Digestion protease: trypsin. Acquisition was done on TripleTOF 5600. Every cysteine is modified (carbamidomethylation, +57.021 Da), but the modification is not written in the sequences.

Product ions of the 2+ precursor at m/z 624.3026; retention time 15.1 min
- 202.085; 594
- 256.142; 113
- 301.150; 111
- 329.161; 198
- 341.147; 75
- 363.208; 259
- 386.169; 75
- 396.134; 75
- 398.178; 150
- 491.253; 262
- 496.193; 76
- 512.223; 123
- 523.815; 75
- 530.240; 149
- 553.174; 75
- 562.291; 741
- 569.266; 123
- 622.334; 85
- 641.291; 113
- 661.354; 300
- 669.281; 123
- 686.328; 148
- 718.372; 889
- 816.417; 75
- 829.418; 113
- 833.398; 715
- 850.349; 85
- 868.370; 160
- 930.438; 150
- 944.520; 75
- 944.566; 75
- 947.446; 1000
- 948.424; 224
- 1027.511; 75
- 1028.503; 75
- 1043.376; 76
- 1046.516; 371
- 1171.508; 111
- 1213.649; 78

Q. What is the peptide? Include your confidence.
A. SNVNDGVAQSTR
ID confidence: firm, 99%

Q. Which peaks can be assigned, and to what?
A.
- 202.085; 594 b2
- 256.142; 113 ?
- 301.150; 111 b3
- 329.161; 198 ?
- 341.147; 75 ?
- 363.208; 259 ?
- 386.169; 75 ?
- 396.134; 75 ?
- 398.178; 150 ?
- 491.253; 262 y4
- 496.193; 76 ?
- 512.223; 123 ?
- 523.815; 75 ?
- 530.240; 149 ?
- 553.174; 75 ?
- 562.291; 741 y5
- 569.266; 123 ?
- 622.334; 85 ?
- 641.291; 113 ?
- 661.354; 300 y6
- 669.281; 123 b7-NH3
- 686.328; 148 ?
- 718.372; 889 y7
- 816.417; 75 ?
- 829.418; 113 ?
- 833.398; 715 y8
- 850.349; 85 ?
- 868.370; 160 b9-NH3
- 930.438; 150 y9-NH3
- 944.520; 75 ?
- 944.566; 75 ?
- 947.446; 1000 y9
- 948.424; 224 ?
- 1027.511; 75 ?
- 1028.503; 75 y10-H2O
- 1043.376; 76 ?
- 1046.516; 371 y10
- 1171.508; 111 ?
- 1213.649; 78 ?

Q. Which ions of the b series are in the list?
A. b2 and b3.

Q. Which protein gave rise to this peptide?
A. Triosephosphate isomerase (Tpi1, P17751), residues 195 to 206.